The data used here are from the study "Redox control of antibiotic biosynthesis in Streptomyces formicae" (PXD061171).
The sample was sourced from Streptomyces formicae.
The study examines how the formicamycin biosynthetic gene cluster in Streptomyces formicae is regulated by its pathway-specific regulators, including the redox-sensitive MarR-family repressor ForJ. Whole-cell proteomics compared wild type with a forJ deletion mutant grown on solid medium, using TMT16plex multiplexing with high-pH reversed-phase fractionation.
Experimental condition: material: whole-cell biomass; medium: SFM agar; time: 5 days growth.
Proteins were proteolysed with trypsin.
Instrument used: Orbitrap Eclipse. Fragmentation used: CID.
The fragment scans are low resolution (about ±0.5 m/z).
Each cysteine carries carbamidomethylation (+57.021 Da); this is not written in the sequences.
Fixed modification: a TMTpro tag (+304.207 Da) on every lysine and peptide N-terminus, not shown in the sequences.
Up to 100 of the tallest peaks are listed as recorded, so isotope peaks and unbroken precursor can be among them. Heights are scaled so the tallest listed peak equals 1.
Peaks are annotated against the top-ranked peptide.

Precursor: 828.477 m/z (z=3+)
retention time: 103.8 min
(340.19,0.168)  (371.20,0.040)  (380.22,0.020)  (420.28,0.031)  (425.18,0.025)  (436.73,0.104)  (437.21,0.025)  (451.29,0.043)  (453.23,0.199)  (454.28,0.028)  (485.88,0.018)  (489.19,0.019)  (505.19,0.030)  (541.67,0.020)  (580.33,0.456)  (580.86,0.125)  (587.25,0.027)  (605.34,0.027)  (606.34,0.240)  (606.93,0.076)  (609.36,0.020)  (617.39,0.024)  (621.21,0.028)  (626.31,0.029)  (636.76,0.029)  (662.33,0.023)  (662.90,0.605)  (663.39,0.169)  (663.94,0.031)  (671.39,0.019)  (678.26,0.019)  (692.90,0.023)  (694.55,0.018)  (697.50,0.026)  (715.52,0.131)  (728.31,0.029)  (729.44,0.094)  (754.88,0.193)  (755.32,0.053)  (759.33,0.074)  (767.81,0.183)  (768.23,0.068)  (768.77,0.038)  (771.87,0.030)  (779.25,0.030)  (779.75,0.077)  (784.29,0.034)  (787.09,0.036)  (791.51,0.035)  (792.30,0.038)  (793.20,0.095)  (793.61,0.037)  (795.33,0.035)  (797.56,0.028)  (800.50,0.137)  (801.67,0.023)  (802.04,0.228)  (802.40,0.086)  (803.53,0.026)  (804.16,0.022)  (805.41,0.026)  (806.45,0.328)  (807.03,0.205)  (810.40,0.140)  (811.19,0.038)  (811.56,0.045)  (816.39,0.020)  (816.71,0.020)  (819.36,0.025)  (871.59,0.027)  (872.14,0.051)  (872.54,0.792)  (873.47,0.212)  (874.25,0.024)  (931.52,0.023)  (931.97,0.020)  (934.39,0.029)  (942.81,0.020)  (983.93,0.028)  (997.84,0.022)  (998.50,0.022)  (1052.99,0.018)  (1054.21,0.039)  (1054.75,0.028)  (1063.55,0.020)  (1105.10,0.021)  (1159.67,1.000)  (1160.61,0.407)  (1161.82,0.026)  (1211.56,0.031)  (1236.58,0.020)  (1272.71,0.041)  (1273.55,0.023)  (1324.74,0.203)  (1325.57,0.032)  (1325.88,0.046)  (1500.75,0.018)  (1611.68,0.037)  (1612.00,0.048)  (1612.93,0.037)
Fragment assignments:
505.19: y5
1159.67: y11
580.33: y11(2+)
1272.71: y12
1612.00: y15
806.45: y15(2+)
759.33: b6
872.54: b7
436.73: b7(2+)
1211.56: b10
606.34: b10(2+)
1324.74: b11
662.90: b11(2+)
1054.21: b19(2+)
800.50: y8-H2O
801.67: y8-H2O iso1
873.47: b7 iso1
1160.61: y11 iso1
1273.55: y12 iso1
1325.57: b11 iso1
1612.93: y15 iso1
Top hit: GPGATAIPLELPPFTLVGATTR
Confidence: probable
Not ruled out: none in contention
PTMs: only the fixed ones | Calculated mass: 2482.4120 Da | Matched intensity: 55% | Backbone bonds with an ion: 6 of 21 | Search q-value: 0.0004 | Source protein: Holliday junction branch migration complex subunit RuvB (ruvB, A0ABY3WR03)